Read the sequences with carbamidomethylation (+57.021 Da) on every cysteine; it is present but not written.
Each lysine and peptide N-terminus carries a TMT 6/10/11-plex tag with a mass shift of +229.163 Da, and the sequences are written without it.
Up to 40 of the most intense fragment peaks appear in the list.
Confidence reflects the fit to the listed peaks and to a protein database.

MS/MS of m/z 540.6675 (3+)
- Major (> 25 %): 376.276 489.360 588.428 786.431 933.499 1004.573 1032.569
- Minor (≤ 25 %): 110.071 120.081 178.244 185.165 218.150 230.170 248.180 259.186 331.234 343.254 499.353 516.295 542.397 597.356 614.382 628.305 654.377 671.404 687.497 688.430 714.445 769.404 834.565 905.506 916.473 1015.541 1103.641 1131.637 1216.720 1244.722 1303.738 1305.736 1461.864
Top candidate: IRDGDFVVLK
Confidence: 99%
Elemental formula: C69[13C]8H128N16[15N]2O19
Mass error: -0.3 ppm
Explained intensity: 87%
Cleavages seen: 9 of 9
Protein's organism: Homo sapiens
Order not fixed by the main ion series: none
Peak assignments:
m/z 120.081: immonium F
m/z 230.170: whole tag
m/z 343.254: b(1)
m/z 376.276: y(1)
m/z 489.360: y(2)
m/z 499.353: b(2)
m/z 588.428: y(3)
m/z 597.356: b(3)-NH3
m/z 614.382: b(3)
m/z 654.377: b(4)-NH3
m/z 671.404: b(4)
m/z 687.497: y(4)
m/z 769.404: b(5)-NH3
m/z 786.431: b(5)
m/z 834.565: y(5)
m/z 905.506: a(6)
m/z 916.473: b(6)-NH3
m/z 933.499: b(6)
m/z 1004.573: a(7)
m/z 1015.541: b(7)-NH3
m/z 1032.569: b(7)
m/z 1103.641: a(8)
m/z 1131.637: b(8)
m/z 1216.720: a(9)
m/z 1244.722: b(9)

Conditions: Sample species: Homo sapiens. The digest was prepared with trypsin. The instrument in this experiment was Q Exactive.